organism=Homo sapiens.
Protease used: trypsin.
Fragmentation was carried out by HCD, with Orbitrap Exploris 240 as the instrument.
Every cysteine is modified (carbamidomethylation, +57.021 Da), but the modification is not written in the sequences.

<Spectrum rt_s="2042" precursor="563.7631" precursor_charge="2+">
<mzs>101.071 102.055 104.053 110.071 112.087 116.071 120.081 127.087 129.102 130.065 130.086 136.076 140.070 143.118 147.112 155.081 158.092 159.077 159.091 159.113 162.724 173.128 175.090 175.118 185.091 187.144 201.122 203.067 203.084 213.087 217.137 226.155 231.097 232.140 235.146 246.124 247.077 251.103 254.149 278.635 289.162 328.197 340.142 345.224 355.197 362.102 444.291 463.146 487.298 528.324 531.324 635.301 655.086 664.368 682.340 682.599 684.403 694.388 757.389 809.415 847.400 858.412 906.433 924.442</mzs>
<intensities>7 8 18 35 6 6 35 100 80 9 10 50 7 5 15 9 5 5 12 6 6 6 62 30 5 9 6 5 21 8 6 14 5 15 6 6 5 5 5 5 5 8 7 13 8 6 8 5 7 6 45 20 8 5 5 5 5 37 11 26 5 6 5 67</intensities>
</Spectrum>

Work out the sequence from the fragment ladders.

The precursor, m/z 563.7631 with charge state 2+, has neutral mass 1125.512 Da.

y series, C-terminal end first, starting from the mass of water plus a proton (19.018):
y1 175.118: +156.100 = R
y2 232.140: +57.022 = G
y3 345.224: +113.084 = L/I
y4 444.291: +99.067 = V
y5 531.324: +87.033 = S
y6 694.388: +163.064 = Y
y7 809.415: +115.027 = D
y8 924.442: +115.027 = D
From the last y ion to the intact peptide (MH+): 202.08 = perhaps A + M, or D + S, or T + T (order unknown)

The steps fix <gap 202.08>DDYSVLGR, where a mass stands for residues that they leave open. L = Leu or Ile.

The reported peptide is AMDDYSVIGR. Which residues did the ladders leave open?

The gap of 202.08 is AM, calculated 202.078.
Calculated mass 1125.512 Da; observed 1125.512 Da.

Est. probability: 99%
Assignments: M immonium 104.053, R-NH3 immonium 112.087, Y immonium 136.076, y1-NH3 158.092, a2 175.090, y1 175.118, b2 203.084, y2 232.140, internal YS 251.103, y3-NH3 328.197, y3 345.224, internal MDD 362.102, y4 444.291, y5 531.324, y6 694.388, y7 809.415, y8-H2O 906.433, y8 924.442